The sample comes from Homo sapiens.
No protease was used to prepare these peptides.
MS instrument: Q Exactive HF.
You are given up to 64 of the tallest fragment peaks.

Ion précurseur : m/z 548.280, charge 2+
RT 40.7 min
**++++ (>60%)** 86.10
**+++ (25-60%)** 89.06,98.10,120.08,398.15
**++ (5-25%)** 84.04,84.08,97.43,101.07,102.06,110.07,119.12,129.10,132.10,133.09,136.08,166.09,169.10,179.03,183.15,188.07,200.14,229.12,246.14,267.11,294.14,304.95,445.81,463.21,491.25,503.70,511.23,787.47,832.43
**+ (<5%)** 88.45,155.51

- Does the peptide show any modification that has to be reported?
  No reportable modification.

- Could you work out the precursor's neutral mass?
  1094.545 Da, calculated as (m/z − 1.00728) × 2.

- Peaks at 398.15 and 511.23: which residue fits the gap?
  Observed 113.08, residue mass 113.08, matched to leucine or isoleucine (L/I).

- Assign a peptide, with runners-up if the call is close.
  EHMIPIENL
Confidence: 0.98

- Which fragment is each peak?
  y(1) (132.10), y(2) (246.14), b(2) (267.11), b(3) (398.15), b(4) (511.23), y(2)-NH3 (229.12), a(1) (102.06), imm E-H2O (84.04), imm L/I (86.10), imm H (110.07)